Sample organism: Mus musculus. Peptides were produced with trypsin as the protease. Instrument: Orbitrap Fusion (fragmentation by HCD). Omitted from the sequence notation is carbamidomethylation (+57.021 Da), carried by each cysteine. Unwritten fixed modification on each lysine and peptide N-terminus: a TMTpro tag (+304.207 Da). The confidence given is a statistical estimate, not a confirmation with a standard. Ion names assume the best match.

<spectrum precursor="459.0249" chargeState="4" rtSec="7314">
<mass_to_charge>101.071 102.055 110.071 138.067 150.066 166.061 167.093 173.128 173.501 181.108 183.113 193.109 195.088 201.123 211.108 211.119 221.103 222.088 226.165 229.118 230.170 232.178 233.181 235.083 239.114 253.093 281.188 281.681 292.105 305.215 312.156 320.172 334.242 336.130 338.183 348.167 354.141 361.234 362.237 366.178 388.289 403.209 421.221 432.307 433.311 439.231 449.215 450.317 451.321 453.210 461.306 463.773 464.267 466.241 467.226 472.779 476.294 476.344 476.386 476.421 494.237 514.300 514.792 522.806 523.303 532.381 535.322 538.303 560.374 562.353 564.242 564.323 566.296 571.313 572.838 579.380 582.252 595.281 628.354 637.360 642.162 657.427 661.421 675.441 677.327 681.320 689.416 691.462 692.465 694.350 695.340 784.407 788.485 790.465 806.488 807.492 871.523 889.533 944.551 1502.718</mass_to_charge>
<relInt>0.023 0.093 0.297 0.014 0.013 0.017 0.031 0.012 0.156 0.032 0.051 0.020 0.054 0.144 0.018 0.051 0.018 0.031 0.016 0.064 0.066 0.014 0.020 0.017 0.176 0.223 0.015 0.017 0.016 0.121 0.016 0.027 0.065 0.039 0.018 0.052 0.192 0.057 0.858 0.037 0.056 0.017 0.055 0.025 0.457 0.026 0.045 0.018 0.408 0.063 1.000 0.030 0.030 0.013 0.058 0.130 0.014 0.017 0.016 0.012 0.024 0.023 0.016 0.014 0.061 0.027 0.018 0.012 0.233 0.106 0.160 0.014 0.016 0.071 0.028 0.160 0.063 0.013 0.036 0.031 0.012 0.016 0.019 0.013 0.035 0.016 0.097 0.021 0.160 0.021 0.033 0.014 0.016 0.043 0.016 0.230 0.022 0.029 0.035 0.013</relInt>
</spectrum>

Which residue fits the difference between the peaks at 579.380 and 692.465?
The gap comes to 113.085. The residue that fits is leucine or isoleucine (L/I), residue mass 113.084.

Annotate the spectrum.
mz,ion
451.32,y1
226.17,y1++
579.38,y2
692.47,y3
807.49,y4
944.55,y5
472.78,y5++
523.30,y6++
572.84,y7++
637.36,y8++
362.24,b1
461.31,b2
560.37,b3
689.42,b4
788.49,b5
889.53,b6
571.31,b8++
562.35,y2-NH3
281.68,y2-NH3++
675.44,y3-NH3
790.47,y4-NH3
463.77,y5-H2O++
464.27,y5-NH3++
514.30,y6-H2O++
514.79,y6-NH3++
564.32,y7-NH3++
628.35,y8-H2O++
871.52,b6-H2O
334.24,a1
433.31,a2
532.38,a3
661.42,a4
173.13,int(VT-CO)
183.11,int(VT-H2O)
201.12,int(VT)
211.11,int(VE-H2O)
211.12,int(TH-CO)
221.10,int(TH-H2O)
229.12,int(VE)
239.11,int(TH)
253.09,int(HD)
320.17,int(VTH-H2O)
336.13,int(THD-H2O)
338.18,int(VTH)
354.14,int(THD)
366.18,int(HDL)
453.21,int(VTHD)
467.23,int(EVTH)
494.24,int(HDLQ)
101.07,immonium Q
102.06,immonium E
110.07,immonium H
305.22,whole tag

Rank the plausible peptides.
GVVEVTHDLQK - confident

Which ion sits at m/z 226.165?
m/z 226.165 is y1++: the last residue (K), charge 2+.

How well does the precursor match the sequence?
The expected m/z is 459.0236, making the error +2.8 ppm.